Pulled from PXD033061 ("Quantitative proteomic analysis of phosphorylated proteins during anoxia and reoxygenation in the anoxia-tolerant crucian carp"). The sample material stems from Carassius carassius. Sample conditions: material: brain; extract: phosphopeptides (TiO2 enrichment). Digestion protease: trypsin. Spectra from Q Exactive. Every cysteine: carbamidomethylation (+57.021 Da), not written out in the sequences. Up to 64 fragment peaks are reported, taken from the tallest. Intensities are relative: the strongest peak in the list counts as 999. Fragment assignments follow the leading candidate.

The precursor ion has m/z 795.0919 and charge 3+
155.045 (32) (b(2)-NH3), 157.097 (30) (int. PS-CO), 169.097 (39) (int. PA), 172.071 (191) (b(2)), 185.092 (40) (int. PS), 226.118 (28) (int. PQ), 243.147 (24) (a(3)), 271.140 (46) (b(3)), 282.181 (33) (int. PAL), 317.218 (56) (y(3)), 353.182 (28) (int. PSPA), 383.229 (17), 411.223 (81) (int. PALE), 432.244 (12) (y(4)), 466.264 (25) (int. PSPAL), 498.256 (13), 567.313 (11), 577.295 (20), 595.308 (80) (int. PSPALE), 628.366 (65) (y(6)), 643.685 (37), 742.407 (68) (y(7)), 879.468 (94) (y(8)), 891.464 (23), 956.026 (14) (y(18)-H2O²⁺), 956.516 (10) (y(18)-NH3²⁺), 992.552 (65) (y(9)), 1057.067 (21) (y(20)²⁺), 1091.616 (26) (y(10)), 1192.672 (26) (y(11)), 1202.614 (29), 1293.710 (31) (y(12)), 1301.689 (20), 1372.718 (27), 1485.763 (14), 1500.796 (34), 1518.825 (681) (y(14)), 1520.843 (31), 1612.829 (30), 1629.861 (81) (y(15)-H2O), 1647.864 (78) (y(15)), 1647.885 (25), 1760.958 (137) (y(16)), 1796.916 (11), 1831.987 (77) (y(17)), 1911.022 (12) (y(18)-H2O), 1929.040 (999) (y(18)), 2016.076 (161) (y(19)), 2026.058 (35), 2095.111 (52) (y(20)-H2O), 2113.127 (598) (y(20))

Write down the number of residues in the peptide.
23 residues long.

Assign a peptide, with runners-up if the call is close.
GNVPSPALEPQTTVIHNPVDGIK (prob. 99%)